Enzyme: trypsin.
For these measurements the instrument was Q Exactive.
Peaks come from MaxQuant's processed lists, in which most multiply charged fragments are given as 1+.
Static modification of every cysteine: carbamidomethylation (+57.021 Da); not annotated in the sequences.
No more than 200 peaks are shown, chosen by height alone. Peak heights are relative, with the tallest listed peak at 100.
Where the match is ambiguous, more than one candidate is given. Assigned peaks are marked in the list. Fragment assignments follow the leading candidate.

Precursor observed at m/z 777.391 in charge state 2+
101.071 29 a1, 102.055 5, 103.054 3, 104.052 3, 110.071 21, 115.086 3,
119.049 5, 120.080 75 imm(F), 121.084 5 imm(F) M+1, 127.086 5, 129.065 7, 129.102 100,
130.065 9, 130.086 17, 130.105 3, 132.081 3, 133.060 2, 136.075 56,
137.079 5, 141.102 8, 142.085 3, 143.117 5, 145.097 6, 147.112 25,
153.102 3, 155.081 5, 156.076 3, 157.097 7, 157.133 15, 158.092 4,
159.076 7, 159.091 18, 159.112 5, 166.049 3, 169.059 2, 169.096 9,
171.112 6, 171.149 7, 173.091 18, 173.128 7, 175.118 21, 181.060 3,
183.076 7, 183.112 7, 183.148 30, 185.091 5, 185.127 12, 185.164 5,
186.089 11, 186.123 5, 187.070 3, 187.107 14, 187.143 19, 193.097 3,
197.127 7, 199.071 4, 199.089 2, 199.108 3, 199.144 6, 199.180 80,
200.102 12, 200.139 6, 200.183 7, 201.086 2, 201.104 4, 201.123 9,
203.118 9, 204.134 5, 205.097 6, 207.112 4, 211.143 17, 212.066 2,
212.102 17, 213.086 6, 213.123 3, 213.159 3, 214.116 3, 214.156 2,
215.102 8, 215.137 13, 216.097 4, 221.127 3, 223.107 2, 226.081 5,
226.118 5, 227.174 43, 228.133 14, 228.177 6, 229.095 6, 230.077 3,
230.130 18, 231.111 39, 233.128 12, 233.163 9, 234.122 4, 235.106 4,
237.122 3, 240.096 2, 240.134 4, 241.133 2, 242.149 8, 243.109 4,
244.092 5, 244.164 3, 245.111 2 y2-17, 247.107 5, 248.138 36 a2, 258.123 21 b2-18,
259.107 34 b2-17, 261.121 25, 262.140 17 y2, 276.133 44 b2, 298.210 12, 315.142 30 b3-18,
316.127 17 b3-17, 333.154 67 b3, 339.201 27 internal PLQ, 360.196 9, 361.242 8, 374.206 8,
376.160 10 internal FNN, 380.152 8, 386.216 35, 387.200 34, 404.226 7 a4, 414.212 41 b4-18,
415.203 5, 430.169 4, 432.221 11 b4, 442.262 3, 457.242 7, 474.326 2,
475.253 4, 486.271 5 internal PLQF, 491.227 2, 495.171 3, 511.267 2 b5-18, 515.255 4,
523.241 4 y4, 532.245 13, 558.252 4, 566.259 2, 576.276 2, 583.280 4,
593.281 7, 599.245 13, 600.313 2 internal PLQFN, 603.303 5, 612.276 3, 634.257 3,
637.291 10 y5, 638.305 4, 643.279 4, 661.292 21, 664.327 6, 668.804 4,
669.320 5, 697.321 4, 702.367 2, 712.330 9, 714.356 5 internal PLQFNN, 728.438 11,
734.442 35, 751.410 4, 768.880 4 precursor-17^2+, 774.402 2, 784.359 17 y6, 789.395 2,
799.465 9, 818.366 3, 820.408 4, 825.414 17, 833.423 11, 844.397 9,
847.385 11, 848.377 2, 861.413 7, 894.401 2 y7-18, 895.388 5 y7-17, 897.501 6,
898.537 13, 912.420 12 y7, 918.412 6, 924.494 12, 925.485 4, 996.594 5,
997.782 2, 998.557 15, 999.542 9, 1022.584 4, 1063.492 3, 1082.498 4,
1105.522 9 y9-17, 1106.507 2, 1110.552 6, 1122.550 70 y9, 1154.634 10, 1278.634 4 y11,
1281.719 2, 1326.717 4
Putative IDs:
#1 QFGVPLQFNNFKD (confident)
Mods: none
Molecular formula: C73H104N18O20
Matched intensity: 29%
Cleavages seen: 8 of 12
Neutral mass: 1552.767 Da